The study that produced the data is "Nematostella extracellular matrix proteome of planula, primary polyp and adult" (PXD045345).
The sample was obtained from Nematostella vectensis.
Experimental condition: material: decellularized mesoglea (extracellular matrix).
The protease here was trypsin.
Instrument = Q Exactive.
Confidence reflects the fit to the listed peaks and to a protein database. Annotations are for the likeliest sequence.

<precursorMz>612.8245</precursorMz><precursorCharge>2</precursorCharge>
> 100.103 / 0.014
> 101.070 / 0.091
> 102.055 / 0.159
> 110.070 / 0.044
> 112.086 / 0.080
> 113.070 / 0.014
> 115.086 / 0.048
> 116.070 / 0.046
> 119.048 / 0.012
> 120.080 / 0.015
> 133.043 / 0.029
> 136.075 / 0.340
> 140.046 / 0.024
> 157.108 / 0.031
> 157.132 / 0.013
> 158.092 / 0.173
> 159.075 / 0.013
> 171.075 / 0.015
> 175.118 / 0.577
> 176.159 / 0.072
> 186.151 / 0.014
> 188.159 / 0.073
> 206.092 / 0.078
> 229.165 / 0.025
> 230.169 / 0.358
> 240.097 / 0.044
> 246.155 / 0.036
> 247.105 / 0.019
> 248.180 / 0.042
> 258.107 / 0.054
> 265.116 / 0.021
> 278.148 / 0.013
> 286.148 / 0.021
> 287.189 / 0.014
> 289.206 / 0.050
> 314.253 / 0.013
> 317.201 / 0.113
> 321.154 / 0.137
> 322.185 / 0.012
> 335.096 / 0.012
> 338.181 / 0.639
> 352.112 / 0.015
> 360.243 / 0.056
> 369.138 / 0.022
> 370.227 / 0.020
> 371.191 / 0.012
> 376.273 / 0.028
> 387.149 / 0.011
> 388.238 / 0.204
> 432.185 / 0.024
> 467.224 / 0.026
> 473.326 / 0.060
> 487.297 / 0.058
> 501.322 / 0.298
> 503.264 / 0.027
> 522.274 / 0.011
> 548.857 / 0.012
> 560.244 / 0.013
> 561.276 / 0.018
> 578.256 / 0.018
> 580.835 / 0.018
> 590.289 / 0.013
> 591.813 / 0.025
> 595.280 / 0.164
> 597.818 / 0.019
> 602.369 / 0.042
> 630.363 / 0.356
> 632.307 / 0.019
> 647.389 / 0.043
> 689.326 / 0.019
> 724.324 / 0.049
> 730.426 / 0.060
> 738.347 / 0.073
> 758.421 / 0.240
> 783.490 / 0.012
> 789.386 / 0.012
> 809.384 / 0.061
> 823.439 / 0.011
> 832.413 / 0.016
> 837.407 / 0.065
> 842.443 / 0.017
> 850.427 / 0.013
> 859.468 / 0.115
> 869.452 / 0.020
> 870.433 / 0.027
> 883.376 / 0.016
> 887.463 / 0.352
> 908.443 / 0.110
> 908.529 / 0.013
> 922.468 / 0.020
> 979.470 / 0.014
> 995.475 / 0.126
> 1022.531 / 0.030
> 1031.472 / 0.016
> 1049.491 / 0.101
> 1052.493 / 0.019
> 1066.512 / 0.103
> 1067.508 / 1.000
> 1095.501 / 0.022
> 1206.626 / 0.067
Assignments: 175.118 = y1+ +R | 338.181 = y2+ +Y | 467.224 = y3+ +E | 595.280 = y4+ +Q | 724.324 = y5+ +E | 837.407 = y6+ +I | 908.443 = y7+ +A | 317.201 = b1+ +[TMT6plex]-S | 388.238 = b2+ +A | 501.322 = b3+ +I | 630.363 = b4+ +E | 758.421 = b5+ +Q | 887.463 = b6+ +E | 157.108 = y1-H2O+ | 158.092 = y1-NH3+ | 321.154 = y2-NH3+ | 578.256 = y4-NH3+ | 370.227 = b2-H2O+ | 869.452 = b6-H2O+ | 870.433 = b6-NH3+ | 289.206 = a1+ | 360.243 = a2+ | 473.326 = a3+ | 602.369 = a4+ | 730.426 = a5+ | 859.468 = a6+ | 240.097 = int. EQ-H2O | 258.107 = int. EQ | 369.138 = int. EQE-H2O | 371.191 = int. IEQ | 387.149 = int. EQE | 101.070 = Q immonium | 102.055 = E immonium | 112.086 = R-NH3 immonium | 136.075 = Y immonium | 230.169 = intact tag
Likeliest peptide: [TMT6plex]-SAIEQEYR, probability 99%
PTMs: a TMT 6/10/11-plex tag on the N-terminus | Calculated monoisotopic mass: 1223.6349 Da | Explained intensity: 64% | Protein's organism: Nematostella vectensis | Peptide ends: one end was not made by the enzyme